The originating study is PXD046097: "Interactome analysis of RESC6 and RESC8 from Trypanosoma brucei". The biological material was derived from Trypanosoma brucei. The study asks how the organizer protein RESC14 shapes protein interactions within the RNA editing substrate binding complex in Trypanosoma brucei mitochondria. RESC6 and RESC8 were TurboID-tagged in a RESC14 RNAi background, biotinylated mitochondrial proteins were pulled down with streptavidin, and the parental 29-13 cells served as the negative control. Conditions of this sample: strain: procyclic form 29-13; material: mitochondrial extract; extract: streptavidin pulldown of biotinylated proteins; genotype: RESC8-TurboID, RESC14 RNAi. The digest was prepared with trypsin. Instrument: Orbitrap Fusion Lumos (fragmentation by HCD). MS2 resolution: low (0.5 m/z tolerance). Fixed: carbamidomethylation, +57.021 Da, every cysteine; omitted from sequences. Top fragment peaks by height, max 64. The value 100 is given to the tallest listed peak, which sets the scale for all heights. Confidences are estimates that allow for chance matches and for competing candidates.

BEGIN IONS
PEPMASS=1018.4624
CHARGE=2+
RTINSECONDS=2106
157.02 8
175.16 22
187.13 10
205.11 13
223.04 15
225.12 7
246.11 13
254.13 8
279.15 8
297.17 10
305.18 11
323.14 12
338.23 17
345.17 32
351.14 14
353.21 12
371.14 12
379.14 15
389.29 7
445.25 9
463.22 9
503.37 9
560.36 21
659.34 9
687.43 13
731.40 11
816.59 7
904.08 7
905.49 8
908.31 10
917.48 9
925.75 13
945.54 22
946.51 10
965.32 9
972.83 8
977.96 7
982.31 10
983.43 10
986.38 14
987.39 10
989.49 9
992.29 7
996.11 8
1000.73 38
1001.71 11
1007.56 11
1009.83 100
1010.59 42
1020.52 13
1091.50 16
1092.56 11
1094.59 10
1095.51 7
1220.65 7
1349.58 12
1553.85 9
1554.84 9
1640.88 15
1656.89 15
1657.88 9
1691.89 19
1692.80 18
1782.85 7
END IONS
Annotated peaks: [(175.16, "y1"), (345.17, "y3"), (687.43, "y6"), (945.54, "y8"), (1782.85, "y15"), (254.13, "b2"), (1091.50, "b9"), (1349.58, "b11"), (157.02, "y1-H2O"), (323.14, "b3-H2O"), (1009.83, "precursor-H2O++"), (946.51, "y8 iso1"), (1092.56, "b9 iso1")]
Rank 1: RPSEFAQCDEENIDAVR
Confidence: high, 90%
Mods: only the fixed ones | Elemental formula: C83H130N26O32S | Mass error: +1.8 ppm | Explained intensity: 31% | Bond coverage: 5 of 16 | Protein match: Calpain, putative (Tb08.28A12.350, Q57WJ7) | Position in protein: 259-275 | Taxon: Trypanosoma brucei | Residues whose order the peaks leave open: R1-P2, S3-D9, N12-D14, A15-V16